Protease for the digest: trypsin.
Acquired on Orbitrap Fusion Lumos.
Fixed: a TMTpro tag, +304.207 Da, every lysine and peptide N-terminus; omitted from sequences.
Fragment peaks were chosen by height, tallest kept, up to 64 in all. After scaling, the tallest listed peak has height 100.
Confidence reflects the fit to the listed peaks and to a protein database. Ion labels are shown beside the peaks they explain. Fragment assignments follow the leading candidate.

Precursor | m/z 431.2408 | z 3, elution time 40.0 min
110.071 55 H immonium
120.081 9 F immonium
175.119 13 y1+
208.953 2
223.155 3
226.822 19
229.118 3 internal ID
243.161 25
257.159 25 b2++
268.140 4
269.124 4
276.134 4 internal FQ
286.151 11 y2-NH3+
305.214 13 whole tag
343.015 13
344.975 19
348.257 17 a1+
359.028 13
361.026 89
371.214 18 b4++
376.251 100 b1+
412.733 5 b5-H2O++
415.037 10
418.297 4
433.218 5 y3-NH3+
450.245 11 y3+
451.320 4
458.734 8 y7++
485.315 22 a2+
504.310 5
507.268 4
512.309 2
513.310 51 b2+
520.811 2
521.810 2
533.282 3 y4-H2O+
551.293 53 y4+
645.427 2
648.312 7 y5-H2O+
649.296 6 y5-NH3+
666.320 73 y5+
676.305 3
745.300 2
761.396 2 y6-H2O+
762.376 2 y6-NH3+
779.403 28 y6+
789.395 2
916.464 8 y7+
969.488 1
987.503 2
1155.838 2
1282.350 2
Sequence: AHIDTFQR
Match probability: 0.99
Alternatives: -
Chemical formula: C51[13C]7H91N15[15N]2O16; Error: +0.0 ppm; Backbone bonds with an ion: 6 of 7; Observed mass: 1290.701 Da; Order not shown by the fragments: F6-Q7